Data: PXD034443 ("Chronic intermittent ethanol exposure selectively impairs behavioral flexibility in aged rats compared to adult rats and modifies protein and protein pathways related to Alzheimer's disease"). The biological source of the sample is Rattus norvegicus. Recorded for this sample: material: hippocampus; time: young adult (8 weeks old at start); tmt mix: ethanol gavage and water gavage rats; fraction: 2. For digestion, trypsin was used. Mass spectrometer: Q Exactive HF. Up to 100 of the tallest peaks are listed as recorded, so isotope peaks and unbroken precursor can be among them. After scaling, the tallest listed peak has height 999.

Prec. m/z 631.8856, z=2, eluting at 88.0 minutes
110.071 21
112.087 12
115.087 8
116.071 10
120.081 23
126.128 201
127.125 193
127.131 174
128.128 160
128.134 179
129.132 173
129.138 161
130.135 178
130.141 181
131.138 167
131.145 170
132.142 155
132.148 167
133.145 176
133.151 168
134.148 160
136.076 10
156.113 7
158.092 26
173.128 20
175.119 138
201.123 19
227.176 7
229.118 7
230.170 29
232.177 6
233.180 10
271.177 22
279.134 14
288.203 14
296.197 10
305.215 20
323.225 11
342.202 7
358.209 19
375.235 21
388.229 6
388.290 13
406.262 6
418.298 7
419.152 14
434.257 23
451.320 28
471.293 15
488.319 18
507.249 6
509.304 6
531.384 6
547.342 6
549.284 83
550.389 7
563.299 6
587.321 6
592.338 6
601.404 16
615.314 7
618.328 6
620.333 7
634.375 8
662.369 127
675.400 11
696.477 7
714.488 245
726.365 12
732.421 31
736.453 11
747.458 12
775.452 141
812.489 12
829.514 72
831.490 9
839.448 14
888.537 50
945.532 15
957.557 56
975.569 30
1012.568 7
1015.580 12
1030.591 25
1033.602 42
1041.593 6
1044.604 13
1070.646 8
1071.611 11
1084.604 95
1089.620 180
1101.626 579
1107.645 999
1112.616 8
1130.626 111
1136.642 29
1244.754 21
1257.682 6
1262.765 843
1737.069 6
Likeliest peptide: [TMTpro]-EDLILSLR (high)
Mods: a TMTpro tag on the N-terminus
Molecular formula: C50[13C]7H100N12[15N]2O17
Mass error: +0.0 ppm
Explained intensity: 65%
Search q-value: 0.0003
Precursor neutral mass: 1261.757 Da
Order not fixed by the main ion series: none
Matched peaks:
175.119 y1 +R
288.203 y2 +L
375.235 y3 +S
488.319 y4 +L
601.404 y5 +I
714.488 y6 +L
829.514 y7 +D
434.257 b1 +[TMTpro]-E
549.284 b2 +D
662.369 b3 +L
775.452 b4 +I
888.537 b5 +L
975.569 b6 +S
158.092 y1-NH3
271.177 y2-NH3
358.209 y3-NH3
471.293 y4-NH3
696.477 y6-H2O
812.489 y7-NH3
957.557 b6-H2O
1070.646 b7-H2O
406.262 a1
634.375 a3
747.458 a4
1262.765 precursor
342.202 internal DLI
112.087 Imm-R-NH3
305.215 tag ion
126.128 reporter
127.125 reporter
127.131 reporter
128.128 reporter
128.134 reporter
129.132 reporter
129.138 reporter
130.135 reporter
130.141 reporter
131.138 reporter
131.145 reporter
132.142 reporter
132.148 reporter
133.145 reporter
133.151 reporter
134.148 reporter
Likely interfering peptide: [TMTpro]-ELQGVNVIDAVK[TMTpro]/3 at m/z 631.72, with y1 451.320, b2 547.342, y2 550.389, b3 675.400, b4 732.421, y4 736.453, b5 831.490, b6 945.532, b7 1044.604